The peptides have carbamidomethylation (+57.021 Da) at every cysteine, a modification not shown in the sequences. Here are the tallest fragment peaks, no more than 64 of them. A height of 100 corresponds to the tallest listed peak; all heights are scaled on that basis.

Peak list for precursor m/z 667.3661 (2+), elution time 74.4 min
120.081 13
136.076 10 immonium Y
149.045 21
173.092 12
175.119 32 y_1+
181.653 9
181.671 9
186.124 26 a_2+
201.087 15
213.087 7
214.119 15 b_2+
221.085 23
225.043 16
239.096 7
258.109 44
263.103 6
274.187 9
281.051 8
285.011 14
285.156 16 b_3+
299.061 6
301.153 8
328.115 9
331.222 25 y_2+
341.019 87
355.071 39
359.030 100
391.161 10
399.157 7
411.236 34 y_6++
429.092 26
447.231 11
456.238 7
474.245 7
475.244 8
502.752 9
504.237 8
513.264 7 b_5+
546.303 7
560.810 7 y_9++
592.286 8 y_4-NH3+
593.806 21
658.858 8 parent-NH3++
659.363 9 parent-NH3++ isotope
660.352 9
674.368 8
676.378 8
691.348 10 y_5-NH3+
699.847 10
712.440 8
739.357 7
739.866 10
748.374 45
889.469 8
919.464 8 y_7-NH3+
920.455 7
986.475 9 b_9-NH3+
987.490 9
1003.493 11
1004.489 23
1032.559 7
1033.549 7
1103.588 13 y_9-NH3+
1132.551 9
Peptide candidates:
1) NVALDLVYDRR (prob. 99%)
Modifications: none | Error: +2.0 ppm | Matched intensity: 23% | Bond coverage: 5 of 10 | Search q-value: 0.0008 | Protein match: Methionine synthase (metH, O33259) | Position in protein: 599-609 | Organism: Mycobacterium tuberculosis | Stretches of unproven order: N1-V2, L4-D5, L6-D9

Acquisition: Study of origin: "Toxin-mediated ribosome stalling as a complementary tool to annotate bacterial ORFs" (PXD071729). Sample from Mycobacterium tuberculosis H37Rv. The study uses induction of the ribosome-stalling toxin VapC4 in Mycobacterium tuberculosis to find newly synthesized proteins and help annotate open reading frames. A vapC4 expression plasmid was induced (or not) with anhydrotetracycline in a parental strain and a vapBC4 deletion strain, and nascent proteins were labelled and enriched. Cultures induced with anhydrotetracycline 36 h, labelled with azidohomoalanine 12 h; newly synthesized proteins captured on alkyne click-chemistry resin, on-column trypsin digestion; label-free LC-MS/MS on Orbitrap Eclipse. The protein sample was treated with trypsin for digestion. The instrument used was Orbitrap Eclipse.